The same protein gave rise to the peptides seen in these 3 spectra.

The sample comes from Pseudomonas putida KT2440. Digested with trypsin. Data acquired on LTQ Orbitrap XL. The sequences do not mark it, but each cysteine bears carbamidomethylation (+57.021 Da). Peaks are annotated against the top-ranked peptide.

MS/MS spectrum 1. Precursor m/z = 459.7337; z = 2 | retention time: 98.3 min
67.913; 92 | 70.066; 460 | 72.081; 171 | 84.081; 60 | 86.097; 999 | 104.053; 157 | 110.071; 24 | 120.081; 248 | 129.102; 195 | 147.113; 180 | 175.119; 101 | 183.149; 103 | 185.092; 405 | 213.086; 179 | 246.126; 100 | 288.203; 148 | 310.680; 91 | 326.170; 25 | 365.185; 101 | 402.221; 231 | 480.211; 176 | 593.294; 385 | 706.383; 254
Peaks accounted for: 147.113 y1 +K, 365.185 y3 +SM, 480.211 y4 +D, 593.294 y5 +I, 706.383 y6 +I, 402.221 y7++ +P, 213.086 b2 +DP, 326.170 b3 +I, 129.102 y1-H2O, 185.092 a2, 70.066 immonium P, 84.081 immonium K-NH3, 86.097 immonium L/I, 104.053 immonium M
Best candidate: DPIIDSMK (99%)

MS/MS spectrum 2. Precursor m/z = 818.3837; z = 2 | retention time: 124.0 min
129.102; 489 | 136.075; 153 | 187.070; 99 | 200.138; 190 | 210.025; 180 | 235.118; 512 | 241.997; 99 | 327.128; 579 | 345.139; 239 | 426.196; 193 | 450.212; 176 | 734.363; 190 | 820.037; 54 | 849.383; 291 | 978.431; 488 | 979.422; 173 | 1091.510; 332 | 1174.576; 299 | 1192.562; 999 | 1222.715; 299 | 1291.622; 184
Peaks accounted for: 450.212 y4, 734.363 y7 +NGI, 849.383 y8 +D, 978.431 y9 +E, 1091.510 y10 +L, 1192.562 y11 +T, 1291.622 y12 +V, 187.070 b2 +DA, 345.139 b4 +GT, 327.128 b4-H2O, 426.196 b5-H2O
Best candidate: DAGTVTLEDNGIGMSR (99%)

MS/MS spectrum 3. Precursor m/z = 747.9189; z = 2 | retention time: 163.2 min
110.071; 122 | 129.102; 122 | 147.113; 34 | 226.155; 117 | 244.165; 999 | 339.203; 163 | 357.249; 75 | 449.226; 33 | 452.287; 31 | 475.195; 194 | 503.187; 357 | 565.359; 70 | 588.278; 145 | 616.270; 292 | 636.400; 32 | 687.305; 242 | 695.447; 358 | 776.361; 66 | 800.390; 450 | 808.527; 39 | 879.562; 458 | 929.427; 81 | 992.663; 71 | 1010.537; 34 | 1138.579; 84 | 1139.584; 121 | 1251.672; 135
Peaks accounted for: 147.113 y1 +K, 244.165 y2 +P, 357.249 y3 +L, 695.447 y6 +PIQ, 808.527 y7 +L, 879.562 y8 +A, 565.359 y10++ +HI, 503.187 b4, 616.270 b5 +I, 687.305 b6 +A, 800.390 b7 +L, 449.226 b8++ +P, 1010.537 b9 +I, 1138.579 b10 +Q, 1251.672 b11 +L, 129.102 y1-H2O, 226.155 y2-H2O, 475.195 a4, 588.278 a5, 339.203 int(PIQ), 452.287 int(LPIQ), 110.071 immonium H
Best candidate: YSDHIALPIQLPK (99%)

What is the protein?
Chaperone protein HtpG (htpG, Q88FB9).

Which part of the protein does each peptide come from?
DAGTVTLEDNGIGMSR (75-90), YSDHIALPIQLPK (203-215), DPIIDSMK (348-355).

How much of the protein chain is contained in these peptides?
Out of 634 residues, 37; that is 6%.